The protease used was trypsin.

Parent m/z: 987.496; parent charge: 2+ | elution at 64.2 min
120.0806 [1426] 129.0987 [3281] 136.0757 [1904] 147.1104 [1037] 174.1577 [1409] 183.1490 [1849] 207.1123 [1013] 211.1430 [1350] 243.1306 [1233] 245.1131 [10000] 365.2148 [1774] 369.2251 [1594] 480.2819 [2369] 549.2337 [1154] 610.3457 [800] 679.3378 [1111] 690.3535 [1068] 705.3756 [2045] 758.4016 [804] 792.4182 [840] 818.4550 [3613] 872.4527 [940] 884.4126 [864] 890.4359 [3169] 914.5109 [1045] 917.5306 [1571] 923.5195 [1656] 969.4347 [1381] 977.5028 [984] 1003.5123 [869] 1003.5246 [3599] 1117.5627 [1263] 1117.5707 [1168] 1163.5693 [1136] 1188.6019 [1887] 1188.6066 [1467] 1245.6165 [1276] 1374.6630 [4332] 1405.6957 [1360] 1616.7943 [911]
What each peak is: 245.1131 -> y(2) +PE, 690.3535 -> b(6), 890.4359 -> b(8) +EA, 1003.5246 -> b(9) +I, 1117.5627 -> b(10) +N, 1188.6019 -> b(11) +A, 1245.6165 -> b(12) +G, 1374.6630 -> b(13) +E, 1616.7943 -> b(15) +IE
Best hit: NPHDIIEAINAGEIEIPE
Assignment confidence: 99%
Other possibilities: n/a
PTMs: none | Cleavages seen: 9 of 17 | Neutral mass: 1972.977 Da | Cleavage: one end was not made by the enzyme | Residues whose order the peaks leave open: N1-I6, E7-A8, I14-E15, P17-E18